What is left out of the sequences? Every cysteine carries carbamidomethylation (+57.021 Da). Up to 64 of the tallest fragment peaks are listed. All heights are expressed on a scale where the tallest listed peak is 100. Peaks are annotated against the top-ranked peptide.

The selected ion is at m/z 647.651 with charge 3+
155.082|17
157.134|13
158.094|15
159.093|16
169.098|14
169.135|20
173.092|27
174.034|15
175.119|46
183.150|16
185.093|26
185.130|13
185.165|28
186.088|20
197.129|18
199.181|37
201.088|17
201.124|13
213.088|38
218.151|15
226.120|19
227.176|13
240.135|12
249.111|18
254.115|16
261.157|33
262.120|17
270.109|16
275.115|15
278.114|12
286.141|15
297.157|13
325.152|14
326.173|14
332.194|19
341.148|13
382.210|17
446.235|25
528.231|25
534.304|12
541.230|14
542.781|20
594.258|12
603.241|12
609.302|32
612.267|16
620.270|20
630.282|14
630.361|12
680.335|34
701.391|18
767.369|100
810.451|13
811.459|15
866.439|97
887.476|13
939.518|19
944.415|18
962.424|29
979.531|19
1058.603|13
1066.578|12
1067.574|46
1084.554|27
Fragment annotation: 261.157 y2, 332.194 y3, 446.235 y4, 609.302 y5, 680.335 y6, 767.369 y7, 866.439 y8, 979.531 y9, 201.088 b2, 630.282 b7, 962.424 b10, 254.115 b3-H2O, 325.152 b4-H2O, 541.230 b6-H2O, 612.267 b7-H2O, 944.415 b10-H2O, 173.092 a2
Peptide matches:
* EAAAN(deam)TAFNAIVSAYNANK [probable, 95%]
Modified residues: deamidation on N5
Elemental formula: C84H129N23O30
Calculated mass: 1939.9276 Da
Matched intensity: 38%
Cleavages seen: 10 of 18
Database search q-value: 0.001
Protein match: Flagellar associated protein (CHLRE_02g081050v5, A0A2K3E0J7)
Species: Chlamydomonas reinhardtii
Observed mass: 1939.931 Da
Residues the ladder does not order: E1-A2, A3-A7, F8-A10, N18-K19

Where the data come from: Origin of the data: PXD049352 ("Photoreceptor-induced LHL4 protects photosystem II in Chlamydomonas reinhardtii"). Taxon: Chlamydomonas reinhardtii. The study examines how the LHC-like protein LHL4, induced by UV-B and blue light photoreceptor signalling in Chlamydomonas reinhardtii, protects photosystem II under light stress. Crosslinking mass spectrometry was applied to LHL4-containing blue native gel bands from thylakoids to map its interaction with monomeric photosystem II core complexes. Cleavage enzyme: trypsin. The mass spectrometer used for acquisition was Orbitrap Exploris 480.